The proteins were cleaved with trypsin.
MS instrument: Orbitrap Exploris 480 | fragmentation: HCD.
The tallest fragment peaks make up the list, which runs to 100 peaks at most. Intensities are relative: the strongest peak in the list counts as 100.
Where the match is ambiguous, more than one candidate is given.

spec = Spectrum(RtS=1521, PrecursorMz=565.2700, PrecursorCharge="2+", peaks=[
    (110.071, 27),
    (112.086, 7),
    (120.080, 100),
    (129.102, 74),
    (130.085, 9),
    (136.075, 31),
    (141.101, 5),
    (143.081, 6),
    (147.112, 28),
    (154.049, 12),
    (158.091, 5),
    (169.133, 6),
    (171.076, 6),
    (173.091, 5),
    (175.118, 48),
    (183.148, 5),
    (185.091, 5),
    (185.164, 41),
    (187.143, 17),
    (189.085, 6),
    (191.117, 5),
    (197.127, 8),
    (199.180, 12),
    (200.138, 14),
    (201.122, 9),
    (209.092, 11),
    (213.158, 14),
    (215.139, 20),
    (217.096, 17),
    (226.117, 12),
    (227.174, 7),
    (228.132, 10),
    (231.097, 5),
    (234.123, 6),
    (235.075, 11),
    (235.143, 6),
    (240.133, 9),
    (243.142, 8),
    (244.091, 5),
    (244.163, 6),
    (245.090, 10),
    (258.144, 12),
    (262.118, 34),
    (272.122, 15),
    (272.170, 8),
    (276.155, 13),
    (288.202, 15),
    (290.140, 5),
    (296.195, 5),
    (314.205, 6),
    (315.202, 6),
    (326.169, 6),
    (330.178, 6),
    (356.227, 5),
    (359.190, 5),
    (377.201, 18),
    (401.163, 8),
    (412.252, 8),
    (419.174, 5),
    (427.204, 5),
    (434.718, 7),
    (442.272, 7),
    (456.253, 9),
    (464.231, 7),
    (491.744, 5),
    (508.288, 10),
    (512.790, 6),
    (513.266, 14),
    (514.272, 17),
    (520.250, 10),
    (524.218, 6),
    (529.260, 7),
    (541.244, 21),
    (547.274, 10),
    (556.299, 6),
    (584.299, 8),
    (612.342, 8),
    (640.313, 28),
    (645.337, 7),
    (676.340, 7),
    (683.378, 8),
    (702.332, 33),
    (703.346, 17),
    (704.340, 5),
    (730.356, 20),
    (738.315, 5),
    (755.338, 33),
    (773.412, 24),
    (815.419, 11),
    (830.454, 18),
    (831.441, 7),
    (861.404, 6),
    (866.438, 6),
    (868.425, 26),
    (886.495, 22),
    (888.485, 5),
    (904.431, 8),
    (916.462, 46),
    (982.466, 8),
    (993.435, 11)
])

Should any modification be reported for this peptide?
No modification to report.

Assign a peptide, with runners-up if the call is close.
FNLDVNHDR 99%

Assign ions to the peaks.
110.07 is H immonium, 112.09 is R-NH3 immonium, 120.08 is F immonium, 158.09 is y1-NH3, 175.12 is y1, 234.12 is a2, 245.09 is b2-NH3, 262.12 is b2, 290.14 is y2, 427.20 is y3, 434.72 is y7^2+, 491.74 is y8^2+, 524.22 is y4-NH3, 541.24 is y4, 640.31 is y5, 703.35 is b6, 738.32 is y6-NH3, 755.34 is y6, 868.43 is y7, 982.47 is y8

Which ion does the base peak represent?
The peak at m/z 120.080 is assigned to F immonium, which represents the immonium ion of phenylalanine.